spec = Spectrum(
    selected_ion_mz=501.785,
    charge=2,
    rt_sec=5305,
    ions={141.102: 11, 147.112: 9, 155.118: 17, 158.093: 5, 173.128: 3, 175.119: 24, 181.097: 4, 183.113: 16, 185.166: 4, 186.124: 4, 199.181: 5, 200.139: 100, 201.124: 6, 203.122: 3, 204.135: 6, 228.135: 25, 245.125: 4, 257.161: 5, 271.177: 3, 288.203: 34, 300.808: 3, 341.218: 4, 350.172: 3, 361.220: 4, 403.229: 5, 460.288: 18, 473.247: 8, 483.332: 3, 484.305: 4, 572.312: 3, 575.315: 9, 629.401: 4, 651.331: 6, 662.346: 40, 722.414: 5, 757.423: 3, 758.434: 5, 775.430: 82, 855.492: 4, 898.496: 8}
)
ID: NILSDVVSR, 0.99
Mods: none | Neutral mass: 1001.555 Da | Order not fixed by the main ion series: N1-I2, V7-S8
Peak assignments: 175.119 y(1), 361.220 y(3), 460.288 y(4), 575.315 y(5), 662.346 y(6), 775.430 y(7), 228.135 b(2), 341.218 b(3), 158.093 y(1)-17, 245.125 y(2)-17, 757.423 y(7)-18, 200.139 a(2), 173.128 internal LS-28, 183.113 internal LS-18, 201.124 internal LS

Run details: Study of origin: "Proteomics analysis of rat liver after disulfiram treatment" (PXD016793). Sample from Rattus norvegicus. Experimental condition: strain: Sprague-Dawley; material: liver; treatment: disulfiram; dose: 100 mg/kg body weight; medium: standard diet; time: 12 weeks. Proteins were proteolysed with trypsin. Data were collected with HCD fragmentation on Q Exactive.